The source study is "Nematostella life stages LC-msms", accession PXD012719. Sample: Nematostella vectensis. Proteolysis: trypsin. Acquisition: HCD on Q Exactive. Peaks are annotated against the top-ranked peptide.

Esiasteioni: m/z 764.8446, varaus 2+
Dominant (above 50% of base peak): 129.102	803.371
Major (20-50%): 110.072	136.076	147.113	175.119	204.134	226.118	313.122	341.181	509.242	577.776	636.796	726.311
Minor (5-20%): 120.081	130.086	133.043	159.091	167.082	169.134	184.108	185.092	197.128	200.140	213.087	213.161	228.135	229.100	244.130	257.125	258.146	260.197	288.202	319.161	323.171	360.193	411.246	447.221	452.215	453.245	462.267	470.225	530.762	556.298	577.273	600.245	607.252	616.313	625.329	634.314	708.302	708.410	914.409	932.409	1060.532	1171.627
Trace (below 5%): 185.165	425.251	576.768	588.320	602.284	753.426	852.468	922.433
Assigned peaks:
* 147.11 = y1+
* 204.13 = y2+
* 319.16 = y3+
* 447.22 = y5+
* 607.25 = y6+
* 803.37 = y8+
* 932.41 = y9+
* 530.76 = y10++
* 636.80 = y12++
* 726.31 = b6+
* 922.43 = b8+
* 129.10 = y1-H2O+
* 130.09 = y1-NH3+
* 914.41 = y9-H2O+
* 708.30 = b6-H2O+
* 229.10 = a2+
* 341.18 = internal-PDK
* 470.23 = internal-PDKE
* 600.25 = internal-PVC(+57.02)GAD
* 133.04 = immonium C(cam)
Candidate peptides: {"C(+39.99)LPDKEPVC(+57.02)GADGK": "leaning, 75%", "other": "doubtful, 25%"}